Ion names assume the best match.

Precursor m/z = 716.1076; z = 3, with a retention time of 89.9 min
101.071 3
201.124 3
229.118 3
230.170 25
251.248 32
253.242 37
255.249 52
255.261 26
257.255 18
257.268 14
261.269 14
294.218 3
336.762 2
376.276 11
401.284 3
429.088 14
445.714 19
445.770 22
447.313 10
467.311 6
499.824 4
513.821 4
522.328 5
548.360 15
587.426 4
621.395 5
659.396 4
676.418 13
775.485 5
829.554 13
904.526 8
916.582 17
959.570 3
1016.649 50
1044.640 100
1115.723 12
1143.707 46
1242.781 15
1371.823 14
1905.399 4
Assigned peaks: y1 (376.276) | y2 (447.313) | y3 (548.360) | y4 (676.418) | y5 (775.485) | y6 (904.526) | b1 (587.426) | b1^2+ (294.218) | b3 (829.554) | b4 (916.582) | b5 (1044.640) | b6 (1143.707) | b7 (1242.781) | b8 (1371.823) | y4-17 (659.396) | b5-18^2+ (513.821) | a5 (1016.649) | a6 (1115.723) | int(VE-28) (201.124) | int(VE) (229.118) | immonium Q (101.071) | intact tag (230.170)
Possible sequences: {"(tmt)-K(tmt)LESQVVEVQTAK(tmt)": "99%"}
PTMs: a TMT 6/10/11-plex tag on the N-terminus, a TMT 6/10/11-plex tag on K1 and a TMT 6/10/11-plex tag on K13; Precursor mass error: +1.5 ppm; Bond coverage: 11 of 12; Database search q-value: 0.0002

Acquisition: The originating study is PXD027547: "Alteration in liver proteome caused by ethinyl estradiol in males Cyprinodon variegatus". This sample is of Cyprinodon variegatus origin. Sample conditions: run type: fraction series; material: liver; sex: male; TMT mix: 5 ethinyl estradiol 100 ng/L pools and 5 solvent control (DMSO) pools; time: 7 days exposure. Peptides were generated by digestion with trypsin. Instrument for these spectra: LTQ Orbitrap Elite.